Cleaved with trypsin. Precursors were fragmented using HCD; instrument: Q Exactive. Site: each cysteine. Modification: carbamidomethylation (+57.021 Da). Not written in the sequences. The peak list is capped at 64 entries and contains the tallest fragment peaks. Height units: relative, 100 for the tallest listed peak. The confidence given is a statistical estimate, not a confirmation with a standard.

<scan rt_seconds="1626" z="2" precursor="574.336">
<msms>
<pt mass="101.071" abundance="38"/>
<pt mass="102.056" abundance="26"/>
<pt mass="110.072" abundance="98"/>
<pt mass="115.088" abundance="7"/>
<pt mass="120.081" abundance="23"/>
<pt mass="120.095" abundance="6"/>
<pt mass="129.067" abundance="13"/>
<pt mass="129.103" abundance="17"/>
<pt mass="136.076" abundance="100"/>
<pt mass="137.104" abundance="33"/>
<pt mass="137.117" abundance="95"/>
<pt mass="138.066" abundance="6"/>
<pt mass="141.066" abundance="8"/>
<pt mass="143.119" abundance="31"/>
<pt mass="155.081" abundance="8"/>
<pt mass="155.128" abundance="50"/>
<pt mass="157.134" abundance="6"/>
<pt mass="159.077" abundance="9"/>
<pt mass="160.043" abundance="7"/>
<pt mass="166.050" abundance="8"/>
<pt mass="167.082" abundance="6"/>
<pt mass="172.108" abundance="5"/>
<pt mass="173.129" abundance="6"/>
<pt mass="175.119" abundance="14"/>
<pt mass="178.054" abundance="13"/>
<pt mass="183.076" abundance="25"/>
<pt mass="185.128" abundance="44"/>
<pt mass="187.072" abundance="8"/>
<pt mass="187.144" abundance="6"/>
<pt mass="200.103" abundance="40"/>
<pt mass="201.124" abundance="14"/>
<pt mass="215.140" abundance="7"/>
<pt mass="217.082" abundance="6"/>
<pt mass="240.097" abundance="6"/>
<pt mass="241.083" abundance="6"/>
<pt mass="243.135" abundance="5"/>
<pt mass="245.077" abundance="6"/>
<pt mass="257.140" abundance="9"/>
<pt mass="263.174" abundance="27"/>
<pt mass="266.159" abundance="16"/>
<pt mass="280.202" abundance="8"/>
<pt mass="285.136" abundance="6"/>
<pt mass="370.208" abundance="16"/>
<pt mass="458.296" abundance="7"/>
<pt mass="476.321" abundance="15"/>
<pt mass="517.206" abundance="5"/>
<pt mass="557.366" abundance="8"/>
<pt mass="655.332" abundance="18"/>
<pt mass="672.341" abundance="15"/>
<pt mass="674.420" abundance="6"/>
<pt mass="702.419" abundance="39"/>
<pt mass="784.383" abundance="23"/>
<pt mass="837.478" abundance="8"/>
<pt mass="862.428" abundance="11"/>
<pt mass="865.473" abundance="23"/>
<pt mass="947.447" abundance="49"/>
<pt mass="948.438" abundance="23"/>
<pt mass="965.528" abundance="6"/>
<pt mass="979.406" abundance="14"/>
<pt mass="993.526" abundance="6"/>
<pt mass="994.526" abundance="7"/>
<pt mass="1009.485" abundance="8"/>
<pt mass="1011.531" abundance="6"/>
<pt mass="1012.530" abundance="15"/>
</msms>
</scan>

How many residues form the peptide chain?
Length: 9 residues.

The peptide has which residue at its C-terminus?
K (lysine).

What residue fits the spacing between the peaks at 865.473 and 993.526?
Observed 128.053, residue mass 128.059, matched to glutamine (Q).

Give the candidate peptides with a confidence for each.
{"IR(+10.01)PVPEYQK(+8.01)": "99%"}

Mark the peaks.
155.128 y1 +K(+8.01), 672.341 y5, 280.202 b2 +IR(+10.01), 476.321 b4 +PV, 702.419 b6 +PE, 865.473 b7 +Y, 993.526 b8 +Q, 137.117 y1-H2O, 266.159 y2-NH3, 263.174 b2-NH3, 674.420 a6, 101.071 immonium Q, 102.056 immonium E, 136.076 immonium Y, 994.526 b8 isotope

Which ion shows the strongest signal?
Identity of m/z 136.076: immonium Y - the immonium ion of tyrosine.